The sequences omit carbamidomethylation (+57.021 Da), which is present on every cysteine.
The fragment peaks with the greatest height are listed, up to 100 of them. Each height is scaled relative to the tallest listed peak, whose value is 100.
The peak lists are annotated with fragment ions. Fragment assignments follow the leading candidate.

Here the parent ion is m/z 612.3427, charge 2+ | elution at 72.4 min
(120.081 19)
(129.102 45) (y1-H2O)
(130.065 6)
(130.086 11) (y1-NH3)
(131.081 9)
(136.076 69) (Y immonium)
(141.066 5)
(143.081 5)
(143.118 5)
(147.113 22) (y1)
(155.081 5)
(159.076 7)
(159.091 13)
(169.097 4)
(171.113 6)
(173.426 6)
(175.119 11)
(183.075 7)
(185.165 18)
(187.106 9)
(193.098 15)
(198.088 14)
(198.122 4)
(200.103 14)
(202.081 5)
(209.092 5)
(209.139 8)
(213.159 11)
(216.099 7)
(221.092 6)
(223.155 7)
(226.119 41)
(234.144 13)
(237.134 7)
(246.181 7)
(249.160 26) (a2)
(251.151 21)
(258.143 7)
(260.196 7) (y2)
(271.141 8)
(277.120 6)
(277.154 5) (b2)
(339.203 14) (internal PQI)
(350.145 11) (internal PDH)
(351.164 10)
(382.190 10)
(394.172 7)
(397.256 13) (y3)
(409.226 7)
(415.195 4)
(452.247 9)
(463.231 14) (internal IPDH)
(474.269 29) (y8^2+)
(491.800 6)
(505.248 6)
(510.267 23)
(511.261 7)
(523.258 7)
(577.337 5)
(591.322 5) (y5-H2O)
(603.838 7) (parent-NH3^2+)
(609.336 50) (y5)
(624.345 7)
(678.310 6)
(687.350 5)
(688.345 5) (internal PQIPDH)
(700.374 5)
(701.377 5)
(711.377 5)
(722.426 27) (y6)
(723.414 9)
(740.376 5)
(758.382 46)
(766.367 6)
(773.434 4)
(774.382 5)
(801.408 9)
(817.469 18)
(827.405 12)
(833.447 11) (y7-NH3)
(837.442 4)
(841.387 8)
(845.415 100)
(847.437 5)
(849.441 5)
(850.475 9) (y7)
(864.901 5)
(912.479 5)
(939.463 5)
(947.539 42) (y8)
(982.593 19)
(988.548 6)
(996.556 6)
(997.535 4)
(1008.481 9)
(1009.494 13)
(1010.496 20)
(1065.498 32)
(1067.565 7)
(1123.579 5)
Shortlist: {"IYPQIPDHLK": 0.99}
Modifications: none; Calculated mass: 1222.6710 Da; Error: -0.1 ppm; Organism: Homo sapiens; Observed mass: 1222.671 Da; Residues whose order the peaks leave open: I1-Y2, P6-D7

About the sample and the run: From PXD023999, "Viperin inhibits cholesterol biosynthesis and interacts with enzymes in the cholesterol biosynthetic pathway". The analysed material came from Homo sapiens. Recorded for this sample: strain: HEK293T; material: cells; genotype: 3x-FLAG-viperin overexpression; treatment: anti-FLAG pull-down; extract: anti-FLAG immunoprecipitation. The peptides come from proteins digested with trypsin. The instrument in this experiment was Orbitrap Fusion; ions were fragmented by HCD.